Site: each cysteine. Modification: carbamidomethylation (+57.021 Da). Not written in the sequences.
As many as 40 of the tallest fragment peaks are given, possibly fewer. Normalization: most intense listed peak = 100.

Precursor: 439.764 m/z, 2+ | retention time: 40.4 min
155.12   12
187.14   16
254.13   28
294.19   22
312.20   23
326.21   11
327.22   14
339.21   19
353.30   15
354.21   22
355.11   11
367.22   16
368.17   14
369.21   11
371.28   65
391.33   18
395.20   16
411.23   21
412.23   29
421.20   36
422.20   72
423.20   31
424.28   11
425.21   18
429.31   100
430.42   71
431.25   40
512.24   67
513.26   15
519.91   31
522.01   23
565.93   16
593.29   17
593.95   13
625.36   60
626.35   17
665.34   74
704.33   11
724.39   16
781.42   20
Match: PGVLSLHR - confident, 99%
Chemical formula: C39H67N13O10; Calculated monoisotopic mass: 877.5134 Da; Backbone bonds with an ion: 7 of 7; Protein: Uncharacterized protein (CHLRE_16g695900v5, A0A2K3CS96); Location: 66-73; Organism: Chlamydomonas reinhardtii; Neutral mass: 877.513 Da; Specificity: one end was not made by the enzyme; Order not fixed by the main ion series: none
Assigned peaks: [(512.24, "y4+"), (625.36, "y5+"), (254.13, "b3+"), (312.20, "y2+"), (294.19, "y2-H2O+"), (781.42, "y7+"), (339.21, "a4+"), (425.21, "y3+"), (391.33, "y7++"), (626.35, "y5+ iso1"), (367.22, "b4+"), (724.39, "y6+"), (513.26, "y4+ iso1"), (155.12, "b2+"), (704.33, "b7+")]

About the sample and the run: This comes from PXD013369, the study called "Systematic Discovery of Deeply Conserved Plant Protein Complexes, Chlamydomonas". The analysed material came from Chlamydomonas reinhardtii. Sample conditions: run type: fraction series; material: whole cells; fraction: 50. Proteins were digested with trypsin. Fragmentation: CID. Fragment masses are of low resolution, good to about 0.5 m/z.